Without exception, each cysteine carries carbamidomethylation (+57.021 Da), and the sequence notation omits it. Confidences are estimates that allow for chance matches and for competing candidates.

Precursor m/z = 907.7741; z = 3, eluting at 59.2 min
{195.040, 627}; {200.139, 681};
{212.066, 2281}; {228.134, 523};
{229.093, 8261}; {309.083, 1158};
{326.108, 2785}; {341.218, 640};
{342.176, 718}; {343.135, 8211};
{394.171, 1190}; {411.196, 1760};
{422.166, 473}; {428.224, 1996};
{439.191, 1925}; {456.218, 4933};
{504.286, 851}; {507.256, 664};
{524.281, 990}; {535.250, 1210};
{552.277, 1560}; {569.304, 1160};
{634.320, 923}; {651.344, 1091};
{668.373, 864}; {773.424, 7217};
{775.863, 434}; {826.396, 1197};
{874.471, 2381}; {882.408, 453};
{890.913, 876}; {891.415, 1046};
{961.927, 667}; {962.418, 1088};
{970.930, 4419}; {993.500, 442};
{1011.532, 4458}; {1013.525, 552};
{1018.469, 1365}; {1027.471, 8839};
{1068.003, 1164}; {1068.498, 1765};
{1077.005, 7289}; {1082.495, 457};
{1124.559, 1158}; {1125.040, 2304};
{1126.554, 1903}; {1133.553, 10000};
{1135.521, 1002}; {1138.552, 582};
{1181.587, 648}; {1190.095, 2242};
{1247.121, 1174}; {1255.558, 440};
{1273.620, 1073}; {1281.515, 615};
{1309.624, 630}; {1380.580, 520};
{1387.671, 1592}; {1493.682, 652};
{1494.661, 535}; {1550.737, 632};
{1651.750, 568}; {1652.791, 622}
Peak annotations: 504.286 is y4; 773.424 is y7 +PTA; 874.471 is y8 +T; 1011.532 is y9 +H; 1126.554 is y10 +D; 1273.620 is y11 +F; 1387.671 is y12 +N; 1550.737 is y13 +Y; 775.863 is y13^2; 826.396 is y14^2 +T; 890.913 is y15^2 +E; 970.930 is y16^2 +C; 1027.471 is y17^2 +L; 1077.005 is y18^2 +V; 1133.553 is y19^2 +L; 1190.095 is y20^2 +I; 1247.121 is y21^2 +N; 229.093 is b2 +NN; 343.135 is b3 +N; 456.218 is b4 +I; 569.304 is b5 +L; 668.373 is b6 +V; 882.408 is y15-NH3^2; 961.927 is y16-H2O^2; 962.418 is y16-NH3^2; 1018.469 is y17-H2O^2; 1068.003 is y18-H2O^2; 1068.498 is y18-NH3^2; 1125.040 is y19-NH3^2; 1181.587 is y20-NH3^2; 212.066 is b2-NH3; 326.108 is b3-NH3; 439.191 is b4-NH3; 552.277 is b5-NH3; 651.344 is b6-NH3; 428.224 is a4; 200.139 is int(NI-CO); 228.134 is int(NI); 341.218 is int(NIL); 342.176 is int(NNI); 891.415 is y15^2 13C
Top hit: NNNILVLCETYNFDHTPTASNKR (prob. 0.99)
PTMs: only the fixed ones
Theoretical neutral mass: 2720.2977 Da
Mass error: +1.0 ppm
Protein: Glutamine synthetase (A0A7M7IQ76)
Order not shown by the fragments: P17-A19, S20-R23

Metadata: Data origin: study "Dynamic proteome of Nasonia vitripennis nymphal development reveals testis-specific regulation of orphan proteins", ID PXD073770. Derived from Nasonia vitripennis. The protease used was trypsin. Instrument of acquisition: Q Exactive HF.